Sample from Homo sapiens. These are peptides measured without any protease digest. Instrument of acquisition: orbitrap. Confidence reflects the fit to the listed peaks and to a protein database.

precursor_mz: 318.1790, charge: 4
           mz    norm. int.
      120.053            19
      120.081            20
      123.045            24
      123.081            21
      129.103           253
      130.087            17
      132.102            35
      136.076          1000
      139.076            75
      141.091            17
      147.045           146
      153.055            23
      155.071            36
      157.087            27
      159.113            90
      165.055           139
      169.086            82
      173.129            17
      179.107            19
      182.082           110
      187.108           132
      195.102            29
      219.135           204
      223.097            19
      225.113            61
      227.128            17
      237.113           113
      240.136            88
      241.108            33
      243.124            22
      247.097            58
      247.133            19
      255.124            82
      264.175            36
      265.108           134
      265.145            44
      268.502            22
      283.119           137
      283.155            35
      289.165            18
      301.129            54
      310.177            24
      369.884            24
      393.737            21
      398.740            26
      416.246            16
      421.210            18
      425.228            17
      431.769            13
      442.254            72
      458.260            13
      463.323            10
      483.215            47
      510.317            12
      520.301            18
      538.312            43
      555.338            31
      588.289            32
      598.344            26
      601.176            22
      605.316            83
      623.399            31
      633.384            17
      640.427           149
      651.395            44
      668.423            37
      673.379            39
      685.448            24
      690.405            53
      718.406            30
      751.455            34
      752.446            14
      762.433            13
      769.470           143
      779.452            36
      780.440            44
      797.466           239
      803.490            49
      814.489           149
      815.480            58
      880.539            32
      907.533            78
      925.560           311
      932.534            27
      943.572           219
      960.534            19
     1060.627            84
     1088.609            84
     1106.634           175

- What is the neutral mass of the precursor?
  M = (m/z − 1.00728) × 4 = 1268.687 Da.

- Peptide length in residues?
  Residue count: 9.

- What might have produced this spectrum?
  YERRLIEKY (very high, 99%)

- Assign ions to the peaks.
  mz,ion
136.076,immonium Y
1106.634,y(8)
182.082,y(1)
240.136,b(5)^3
1060.627,a(8)
1088.609,b(8)
605.316,b(4)
442.254,internal ERR
225.113,b(3)^2
690.405,a(5)
803.490,y(6)-H2O
588.289,b(4)-NH3
555.338,internal ERRL
718.406,b(5)
932.534,a(7)
310.177,y(2)
960.534,b(7)
421.210,y(3)-H2O
416.246,b(6)^2

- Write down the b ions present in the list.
  b3, b4, b5, b6, b7 and b8.